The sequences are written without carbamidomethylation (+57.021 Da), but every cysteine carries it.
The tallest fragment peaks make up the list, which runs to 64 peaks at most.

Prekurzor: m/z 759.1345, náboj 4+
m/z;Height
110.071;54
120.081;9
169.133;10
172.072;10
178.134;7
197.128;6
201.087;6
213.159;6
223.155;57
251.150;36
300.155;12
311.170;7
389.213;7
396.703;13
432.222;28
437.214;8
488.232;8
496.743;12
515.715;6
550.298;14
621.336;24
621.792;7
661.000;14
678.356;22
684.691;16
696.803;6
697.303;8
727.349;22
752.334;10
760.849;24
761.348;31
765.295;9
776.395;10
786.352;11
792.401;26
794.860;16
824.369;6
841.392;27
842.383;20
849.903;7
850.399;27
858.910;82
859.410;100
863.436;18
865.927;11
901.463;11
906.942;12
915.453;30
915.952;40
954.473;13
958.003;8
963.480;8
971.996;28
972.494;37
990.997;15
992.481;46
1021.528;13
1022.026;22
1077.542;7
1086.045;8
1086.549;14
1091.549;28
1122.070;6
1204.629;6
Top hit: no confident match
Observed mass: 3032.509 Da

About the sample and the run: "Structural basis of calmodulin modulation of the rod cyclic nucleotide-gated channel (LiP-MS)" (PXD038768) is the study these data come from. The specimen is from Bos taurus. Recorded for this sample: material: rod outer segment membranes. The sample was digested using trypsin. The fragmentation method was HCD, and the measurements were made on Orbitrap Exploris 480.